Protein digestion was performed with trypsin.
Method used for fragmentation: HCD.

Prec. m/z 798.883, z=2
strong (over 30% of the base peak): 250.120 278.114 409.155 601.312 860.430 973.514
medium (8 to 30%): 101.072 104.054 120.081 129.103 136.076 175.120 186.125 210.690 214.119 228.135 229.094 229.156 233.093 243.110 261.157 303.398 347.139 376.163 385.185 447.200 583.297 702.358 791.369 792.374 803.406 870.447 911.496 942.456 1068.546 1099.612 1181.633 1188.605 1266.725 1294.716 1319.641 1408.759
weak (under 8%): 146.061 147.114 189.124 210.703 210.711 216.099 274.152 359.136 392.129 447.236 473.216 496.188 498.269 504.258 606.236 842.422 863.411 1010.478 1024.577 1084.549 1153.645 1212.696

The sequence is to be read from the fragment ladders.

The 2+ precursor ion, m/z 798.883, has neutral mass 1595.751 Da.

The y-ion series, read from the C-terminus, with a start of 19.018 (water plus a proton):
y1 147.114: +128.096 = K
y(n) 261.157: +114.043 = a mass that would fit N, or G + G
y(n) 447.236: +186.079 = W
y(n) 504.258: +57.022 = G
y(n) 601.312: +97.054 = P
y(n) 702.358: +101.046 = T
y(n) 803.406: +101.048 = T
y(n) 860.430: +57.024 = G
y(n) 973.514: +113.084 = L/I
y(n) 1188.605: +215.091 = a mass that would fit N + T, or Q + S
y(n) 1319.641: +131.036 = M
Interval from the last y ion to the full peptide (MH+): 277.12 = a mass that would fit N + Y

With a proton (1.007) as the starting point, the b ladder from the N-terminus reads:
b2 278.114: +277.107 = a mass that would fit N + Y
b3 409.155: +131.041 = M
b4 496.188: +87.033 = S

From b 496.188, y 973.514 and the neutral mass: 128.06 = Q

Result: [gap 277.107]MSQLGTTPGW[gap 114.043]K, incomplete where a mass is shown. L = Leu or Ile.

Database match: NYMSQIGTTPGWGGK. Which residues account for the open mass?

- NY: calculated 277.106, observed 277.107
- GG: calculated 114.043, observed 114.043
Total: 1595.740 Da calculated, 1595.751 Da from the precursor.

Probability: 0.99
Identified fragments: y6 601.312; y9 860.430; a2 250.120; b2 278.114; b3 409.155; y10 973.514; y12 1188.605; imm Y 136.076; y3 261.157; y2-H2O 186.125; y7 702.358; imm M 104.054; y1-H2O 129.103; y13 1319.641; y8 803.406; imm Q 101.072; internal-MSQ 347.139; b3-NH3 392.129; y4 447.236; y11-NH3 1084.549; y1 147.114; y9-H2O 842.422; internal-SQ 216.099; y5 504.258; b5-H2O 606.236; b4 496.188